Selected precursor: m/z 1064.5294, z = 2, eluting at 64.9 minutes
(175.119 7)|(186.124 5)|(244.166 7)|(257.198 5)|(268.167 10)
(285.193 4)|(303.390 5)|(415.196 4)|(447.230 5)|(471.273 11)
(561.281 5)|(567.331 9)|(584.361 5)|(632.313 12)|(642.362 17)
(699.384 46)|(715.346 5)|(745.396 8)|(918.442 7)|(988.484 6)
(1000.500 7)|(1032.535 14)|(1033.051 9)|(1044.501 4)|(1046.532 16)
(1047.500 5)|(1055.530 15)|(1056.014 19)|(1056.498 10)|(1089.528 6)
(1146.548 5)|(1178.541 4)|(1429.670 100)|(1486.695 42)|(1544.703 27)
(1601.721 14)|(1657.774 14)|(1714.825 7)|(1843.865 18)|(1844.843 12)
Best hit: (+57.02)-KVWLDPNETNEIANANSR
Assignment confidence: 70%
Could also be: K(+57.02)VWLDPNETNEIANANSR (20%)
The site of the modification is ambiguous.
Source protein: Large ribosomal subunit protein eL19 (RPL19, P84098)
Taxon: Homo sapiens
Neutral mass: 2127.044 Da
Ion assignments (best match): 175.119 is y1, 186.124 is b1, 257.198 is a2, 268.167 is b2-NH3, 285.193 is b2, 415.196 is internal WLD, 447.230 is y4, 471.273 is b3, 561.281 is y5, 567.331 is b4-NH3, 584.361 is b4, 632.313 is y6, 699.384 is b5, 745.396 is y7, 988.484 is y9, 1055.530 is precursor-H2O^2, 1056.014 is precursor-NH3^2, 1089.528 is y10, 1429.670 is y13, 1544.703 is y14, 1657.774 is y15, 1843.865 is y16

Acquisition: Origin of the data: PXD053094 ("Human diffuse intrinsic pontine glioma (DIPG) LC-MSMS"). The biological material was derived from Homo sapiens. Sample details: material: anti-Flag immunoprecipitate from whole-cell lysate; extract: Flag affinity pull-down, SDS-PAGE gel bands. The digest was prepared with trypsin. Instrument: Q Exactive HF; fragmentation: HCD.